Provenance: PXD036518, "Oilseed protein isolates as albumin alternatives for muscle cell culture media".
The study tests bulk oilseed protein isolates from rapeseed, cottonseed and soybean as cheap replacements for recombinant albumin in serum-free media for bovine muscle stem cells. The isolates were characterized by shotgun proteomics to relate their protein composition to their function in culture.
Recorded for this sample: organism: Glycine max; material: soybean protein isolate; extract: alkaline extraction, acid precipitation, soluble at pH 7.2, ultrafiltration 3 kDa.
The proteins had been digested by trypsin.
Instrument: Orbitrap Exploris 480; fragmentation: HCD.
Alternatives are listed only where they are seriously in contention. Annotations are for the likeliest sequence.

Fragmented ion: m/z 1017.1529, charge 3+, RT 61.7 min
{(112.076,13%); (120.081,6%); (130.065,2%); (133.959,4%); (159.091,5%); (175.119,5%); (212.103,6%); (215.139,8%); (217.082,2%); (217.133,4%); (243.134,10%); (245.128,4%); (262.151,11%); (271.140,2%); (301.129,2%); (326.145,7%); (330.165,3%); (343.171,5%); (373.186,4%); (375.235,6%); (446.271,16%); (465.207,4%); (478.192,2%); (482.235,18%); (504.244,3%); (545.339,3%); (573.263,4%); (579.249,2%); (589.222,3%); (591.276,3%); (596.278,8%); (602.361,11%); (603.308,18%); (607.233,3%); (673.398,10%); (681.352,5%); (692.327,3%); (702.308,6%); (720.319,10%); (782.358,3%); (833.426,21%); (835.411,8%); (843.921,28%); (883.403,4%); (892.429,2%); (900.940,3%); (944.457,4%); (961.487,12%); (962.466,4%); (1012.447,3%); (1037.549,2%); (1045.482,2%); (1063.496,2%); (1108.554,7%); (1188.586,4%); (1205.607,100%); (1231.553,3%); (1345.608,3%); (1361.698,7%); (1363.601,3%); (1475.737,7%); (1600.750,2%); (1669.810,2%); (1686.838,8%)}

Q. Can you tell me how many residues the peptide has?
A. 27 residues in total.

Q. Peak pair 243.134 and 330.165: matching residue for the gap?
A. They sit 87.031 apart, and that matches serine (S) (residue mass 87.032).

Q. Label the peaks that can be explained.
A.
ion	m/z
y11	1205.61
y15 2+	843.92
y8	833.43
PNNK(fo) internal	482.24
y11 2+	603.31
y4	446.27
y9	961.49
y6	602.36
y2	262.15
y7	673.40
b7	720.32
b2	243.13
a2	215.14
y15-NH3 2+	835.41
y15	1686.84
y12	1361.70
y10	1108.55
NPN internal	326.15
y13	1475.74
y3	375.24
NP internal	212.10
imm(F)	120.08
b7-H2O	702.31
imm(W)	159.09
y1	175.12
y12 2+	681.35
PF-CO internal	217.13
PFQ internal	373.19
y11-NH3	1188.59
PF internal	245.13
y9-NH3	944.46
b12-H2O	1345.61
a7	692.33
y16 2+	900.94
y5	545.34
b3	330.17
b11-H2O	1231.55
b10-H2O	1045.48
y15-NH3	1669.81
WN internal	301.13
b10	1063.50
NK(fo) internal	271.14
ES internal	217.08
y16-NH3 2+	892.43

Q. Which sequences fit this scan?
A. IESEGGFIETWNPNNK(fo)PFQC(cam)AGVALSR
P(correct): 0.90

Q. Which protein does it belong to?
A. Glycinin G2 (GY2, P04405, Glycine max), residues 42 to 68; the same sequence is also encoded elsewhere (other genes: 1).